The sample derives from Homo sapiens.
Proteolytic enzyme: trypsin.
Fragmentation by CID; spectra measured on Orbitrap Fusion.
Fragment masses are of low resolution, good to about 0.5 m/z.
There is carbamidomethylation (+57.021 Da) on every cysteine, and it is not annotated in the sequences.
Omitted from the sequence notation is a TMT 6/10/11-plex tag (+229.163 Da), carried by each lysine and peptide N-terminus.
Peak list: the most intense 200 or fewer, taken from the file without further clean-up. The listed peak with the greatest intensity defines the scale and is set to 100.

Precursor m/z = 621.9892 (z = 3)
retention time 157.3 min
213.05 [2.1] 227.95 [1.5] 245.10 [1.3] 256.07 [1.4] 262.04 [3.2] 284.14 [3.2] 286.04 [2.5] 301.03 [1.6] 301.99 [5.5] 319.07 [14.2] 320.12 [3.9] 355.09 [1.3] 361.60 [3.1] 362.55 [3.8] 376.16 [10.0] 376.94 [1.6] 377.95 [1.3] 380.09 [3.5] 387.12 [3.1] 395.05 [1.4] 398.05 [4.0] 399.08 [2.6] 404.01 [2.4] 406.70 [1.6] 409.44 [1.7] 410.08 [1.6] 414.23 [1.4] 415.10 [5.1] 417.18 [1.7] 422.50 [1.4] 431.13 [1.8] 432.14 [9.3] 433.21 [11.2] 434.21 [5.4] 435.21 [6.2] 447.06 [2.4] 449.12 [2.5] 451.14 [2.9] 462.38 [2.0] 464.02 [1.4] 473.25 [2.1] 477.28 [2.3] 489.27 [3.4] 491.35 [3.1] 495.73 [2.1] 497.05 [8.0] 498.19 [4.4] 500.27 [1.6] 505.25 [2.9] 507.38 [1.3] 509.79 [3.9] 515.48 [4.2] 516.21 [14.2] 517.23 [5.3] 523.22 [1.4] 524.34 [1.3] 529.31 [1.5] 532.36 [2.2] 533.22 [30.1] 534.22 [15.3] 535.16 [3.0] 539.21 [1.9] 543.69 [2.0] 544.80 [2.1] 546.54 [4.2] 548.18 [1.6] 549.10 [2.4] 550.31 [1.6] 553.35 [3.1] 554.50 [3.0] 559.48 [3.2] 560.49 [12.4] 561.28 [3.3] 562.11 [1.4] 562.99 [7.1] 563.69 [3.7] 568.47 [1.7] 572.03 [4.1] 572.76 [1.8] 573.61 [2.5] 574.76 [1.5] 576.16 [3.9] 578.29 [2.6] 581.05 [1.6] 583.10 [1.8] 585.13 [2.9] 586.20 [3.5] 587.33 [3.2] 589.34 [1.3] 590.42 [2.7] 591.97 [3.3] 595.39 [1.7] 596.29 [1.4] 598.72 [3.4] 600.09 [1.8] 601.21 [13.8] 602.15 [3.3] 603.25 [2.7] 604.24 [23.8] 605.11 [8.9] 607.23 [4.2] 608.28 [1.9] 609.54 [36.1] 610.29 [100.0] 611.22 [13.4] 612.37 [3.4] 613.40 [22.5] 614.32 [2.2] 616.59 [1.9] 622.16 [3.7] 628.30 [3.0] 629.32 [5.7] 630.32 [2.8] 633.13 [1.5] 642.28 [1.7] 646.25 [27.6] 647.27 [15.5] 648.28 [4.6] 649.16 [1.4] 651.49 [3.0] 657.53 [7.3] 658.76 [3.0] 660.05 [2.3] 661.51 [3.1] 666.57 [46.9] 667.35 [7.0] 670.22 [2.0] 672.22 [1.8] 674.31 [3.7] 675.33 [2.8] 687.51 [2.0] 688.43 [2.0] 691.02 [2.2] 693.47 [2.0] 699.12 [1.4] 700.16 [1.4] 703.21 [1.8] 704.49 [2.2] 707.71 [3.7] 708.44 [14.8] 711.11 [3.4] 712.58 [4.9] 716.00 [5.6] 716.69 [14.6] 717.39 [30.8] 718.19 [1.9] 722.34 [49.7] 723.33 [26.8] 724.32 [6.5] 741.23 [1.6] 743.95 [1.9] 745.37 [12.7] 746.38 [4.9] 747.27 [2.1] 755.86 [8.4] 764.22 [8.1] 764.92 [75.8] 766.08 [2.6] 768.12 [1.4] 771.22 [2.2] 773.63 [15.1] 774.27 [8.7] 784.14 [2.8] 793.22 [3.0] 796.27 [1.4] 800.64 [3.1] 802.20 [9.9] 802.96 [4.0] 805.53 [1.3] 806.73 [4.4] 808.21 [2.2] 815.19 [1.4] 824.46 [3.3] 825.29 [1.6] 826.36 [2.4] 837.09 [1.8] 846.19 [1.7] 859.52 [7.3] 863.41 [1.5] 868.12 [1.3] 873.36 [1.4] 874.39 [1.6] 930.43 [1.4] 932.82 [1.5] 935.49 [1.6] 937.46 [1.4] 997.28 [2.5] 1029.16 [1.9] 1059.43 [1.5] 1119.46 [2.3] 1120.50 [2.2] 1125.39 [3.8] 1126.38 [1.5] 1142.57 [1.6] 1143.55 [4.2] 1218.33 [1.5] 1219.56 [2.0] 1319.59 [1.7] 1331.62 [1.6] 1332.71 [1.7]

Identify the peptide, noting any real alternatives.
SYELPDGQVITIGNE
Posterior probability: 99%

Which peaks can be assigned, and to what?
610.29: b9++ | 764.92: b12-H2O++ | 722.34: b4 | 666.57: b10++ | 533.22: y5 | 646.25: y6 | 723.33: b4 isotope | 647.27: y6 isotope | 773.63: b12++ | 716.69: b11++ | 319.07: y3 | 516.21: y5-NH3 | 745.37: y7 | 560.49: b8++ | 802.20: b13++ | 432.14: y4 | 517.23: y5-NH3 isotope | 746.38: y7 isotope | 262.04: y2 | 1119.46: b8

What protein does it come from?
Actin, cytoplasmic 2 (ACTG1, P63261), residues 239 to 253 (other genes whose proteins hold it: 10).

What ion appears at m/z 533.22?
The signal at m/z 533.22 corresponds to y5, namely the last 5 residues (TIGNE), charge 1+.